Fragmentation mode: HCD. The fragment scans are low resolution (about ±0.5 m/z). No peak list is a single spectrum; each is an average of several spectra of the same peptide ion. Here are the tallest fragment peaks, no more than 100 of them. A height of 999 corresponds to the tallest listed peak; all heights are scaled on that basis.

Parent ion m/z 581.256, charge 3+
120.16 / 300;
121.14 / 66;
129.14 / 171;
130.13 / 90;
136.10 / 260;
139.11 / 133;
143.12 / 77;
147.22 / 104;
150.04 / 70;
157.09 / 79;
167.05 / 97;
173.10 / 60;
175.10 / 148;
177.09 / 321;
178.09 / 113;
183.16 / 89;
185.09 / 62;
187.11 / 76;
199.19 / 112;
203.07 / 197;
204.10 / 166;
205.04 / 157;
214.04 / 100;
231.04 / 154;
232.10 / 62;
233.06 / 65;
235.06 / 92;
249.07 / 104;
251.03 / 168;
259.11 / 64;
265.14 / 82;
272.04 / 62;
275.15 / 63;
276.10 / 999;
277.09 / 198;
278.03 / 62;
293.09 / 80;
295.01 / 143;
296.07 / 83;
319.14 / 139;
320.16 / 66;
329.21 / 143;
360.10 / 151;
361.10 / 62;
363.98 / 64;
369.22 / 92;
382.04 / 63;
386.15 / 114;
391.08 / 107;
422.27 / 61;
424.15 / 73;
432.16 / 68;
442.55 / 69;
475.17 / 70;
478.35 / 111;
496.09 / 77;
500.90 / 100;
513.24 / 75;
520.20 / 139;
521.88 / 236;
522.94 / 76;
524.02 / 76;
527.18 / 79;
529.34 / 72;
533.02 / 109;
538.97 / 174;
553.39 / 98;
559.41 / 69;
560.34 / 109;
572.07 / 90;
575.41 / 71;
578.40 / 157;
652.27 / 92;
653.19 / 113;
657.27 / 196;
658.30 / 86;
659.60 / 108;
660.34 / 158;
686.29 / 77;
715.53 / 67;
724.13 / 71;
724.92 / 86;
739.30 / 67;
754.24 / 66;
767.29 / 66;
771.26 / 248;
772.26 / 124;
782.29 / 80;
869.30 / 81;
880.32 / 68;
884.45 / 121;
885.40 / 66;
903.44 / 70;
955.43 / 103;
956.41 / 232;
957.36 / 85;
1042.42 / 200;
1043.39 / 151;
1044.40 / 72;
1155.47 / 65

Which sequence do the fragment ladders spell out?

The 3+ precursor at m/z 581.256 corresponds to a neutral mass of 1740.746 Da.

Here is the y series, read from the C-terminus and starting from water plus a proton (19.018):
y1 175.10: +156.08 = R
y2 276.10: +101.00 = T
y3 391.08: +114.98 = D
y4 520.20: +129.12 = E
y5 657.27: +137.07 = H
y6 771.26: +113.99 = N
y7 884.45: +113.19 = L/I
y8 955.43: +70.98 = A
y9 1042.42: +86.99 = S
y10 1155.47: +113.05 = L/I
From: last y ion; to: whole peptide (MH+); difference: 586.28 = a gap, left open

b ladder from the N-terminus, baseline proton = 1.007:
b2 295.01: +294.00 = a gap that could be F + F, or F + M(+15.99), or M + Y, or M(+15.99) + M(+15.99)
b3 424.15: +129.14 = E

The complement of y 1155.47 lies 163.14 from b 424.15: Y

Result: [294.00]EYLSALNHEDTR, incomplete where a mass is shown. L = Leu or Ile.

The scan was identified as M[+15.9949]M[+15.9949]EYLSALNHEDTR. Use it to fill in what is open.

M[+15.9949]M[+15.9949] accounts for the 294.00 gap (calc. 294.071).
The whole peptide comes to 1740.745 Da, against 1740.746 measured.

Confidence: 0.99
Identified fragments: y2 = 276.10, a1 = 120.16, Imm-Y = 136.10, y6 = 771.26, y9^2 = 521.88, y9 = 1042.42, y5 = 657.27, y10^2 = 578.40, y9+i = 1043.39, y1 = 175.10, b2 = 295.01, y5^2 = 329.21, y4 = 520.20, y6+i = 772.26, y7 = 884.45, y6^2 or y10^3 = 386.15, y8^2 = 478.35, y3 = 391.08, y8 = 955.43, y5+i = 658.30, y1-18 = 157.09, b3 = 424.15, y7+i = 885.40, y6-17 = 754.24, y10 = 1155.47, y2-17 = 259.11